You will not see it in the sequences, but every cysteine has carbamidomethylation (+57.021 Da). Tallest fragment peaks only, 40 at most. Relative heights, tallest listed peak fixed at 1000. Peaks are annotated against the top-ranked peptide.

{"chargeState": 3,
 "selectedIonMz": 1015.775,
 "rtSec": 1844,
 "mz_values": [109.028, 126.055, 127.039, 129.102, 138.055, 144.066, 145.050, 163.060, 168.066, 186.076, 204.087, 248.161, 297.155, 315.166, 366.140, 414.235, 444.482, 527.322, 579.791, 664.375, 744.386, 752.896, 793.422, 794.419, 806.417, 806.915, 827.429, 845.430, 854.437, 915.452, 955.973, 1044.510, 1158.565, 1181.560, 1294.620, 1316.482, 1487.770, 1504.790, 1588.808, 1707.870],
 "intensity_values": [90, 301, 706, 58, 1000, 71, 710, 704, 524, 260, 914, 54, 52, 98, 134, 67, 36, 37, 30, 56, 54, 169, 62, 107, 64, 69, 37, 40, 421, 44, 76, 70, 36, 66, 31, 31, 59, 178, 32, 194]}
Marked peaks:
m/z 129.10: y1-H2O
m/z 138.06: HexNAc fragment
m/z 144.07: HexNAc fragment
m/z 168.07: HexNAc-2H2O
m/z 186.08: HexNAc-H2O
m/z 204.09: HexNAc
m/z 248.16: y2
m/z 297.16: b3-H2O
m/z 315.17: b3
m/z 366.14: HexHexNAc
m/z 414.24: b4
m/z 527.32: b5
m/z 579.79: b11^2
m/z 664.38: b6
m/z 752.90: Y0^2
m/z 793.42: b7
m/z 854.44: Y1^2
m/z 955.97: Y2^2
m/z 1044.51: b10
m/z 1158.57: b11
m/z 1504.79: Y0
m/z 1707.87: Y1
Ranked matches:
- VSQVLHEGGHN(HexNAc2Hex7)VTK 90%
PTMs: an N-glycan of composition HexNAc2Hex7 on N11; Formula: C122H201N23O66; Monoisotopic mass: 3044.3079 Da; Backbone bonds with an ion: 8 of 13; Observed mass: 3044.303 Da; Order taken from the database: V1-Q3, G8-H10, T13-K14

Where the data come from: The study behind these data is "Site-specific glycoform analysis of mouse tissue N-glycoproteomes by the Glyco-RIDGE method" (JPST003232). Sample origin: Mus musculus. Sample conditions: material: liver. Digestion protease: trypsin. Run on LTQ Orbitrap Velos.